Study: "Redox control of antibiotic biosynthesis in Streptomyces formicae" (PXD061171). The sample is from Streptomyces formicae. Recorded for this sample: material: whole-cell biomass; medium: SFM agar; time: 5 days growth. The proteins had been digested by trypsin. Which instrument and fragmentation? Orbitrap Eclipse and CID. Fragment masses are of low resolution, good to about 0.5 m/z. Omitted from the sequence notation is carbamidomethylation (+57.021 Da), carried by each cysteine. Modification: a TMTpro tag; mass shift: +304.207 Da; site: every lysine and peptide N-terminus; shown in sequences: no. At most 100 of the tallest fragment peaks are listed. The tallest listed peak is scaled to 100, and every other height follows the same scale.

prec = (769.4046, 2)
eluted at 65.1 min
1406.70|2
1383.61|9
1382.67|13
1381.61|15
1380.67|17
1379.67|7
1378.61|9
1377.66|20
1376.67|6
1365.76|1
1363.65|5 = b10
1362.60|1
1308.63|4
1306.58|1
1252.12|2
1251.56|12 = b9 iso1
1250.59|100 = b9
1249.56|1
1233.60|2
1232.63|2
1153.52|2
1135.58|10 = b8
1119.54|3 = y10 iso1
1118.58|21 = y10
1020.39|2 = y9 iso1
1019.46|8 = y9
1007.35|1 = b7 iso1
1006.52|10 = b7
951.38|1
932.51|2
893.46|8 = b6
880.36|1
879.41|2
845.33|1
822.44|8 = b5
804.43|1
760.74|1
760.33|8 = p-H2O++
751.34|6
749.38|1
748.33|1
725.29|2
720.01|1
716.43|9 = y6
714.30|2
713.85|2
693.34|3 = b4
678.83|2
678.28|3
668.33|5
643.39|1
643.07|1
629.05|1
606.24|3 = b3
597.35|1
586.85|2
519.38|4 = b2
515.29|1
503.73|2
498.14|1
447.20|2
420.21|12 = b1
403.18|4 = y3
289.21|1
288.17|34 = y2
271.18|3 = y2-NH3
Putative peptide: DVSSEAIEDLR (0.99)
Mods: only the fixed ones
Precursor mass error: -0.6 ppm
Cleavages seen: 10 of 10
Protein match: NADH-quinone oxidoreductase subunit J (KY5_4716, A0A291QE30)
Residues: 241-251
Order not shown by the fragments: none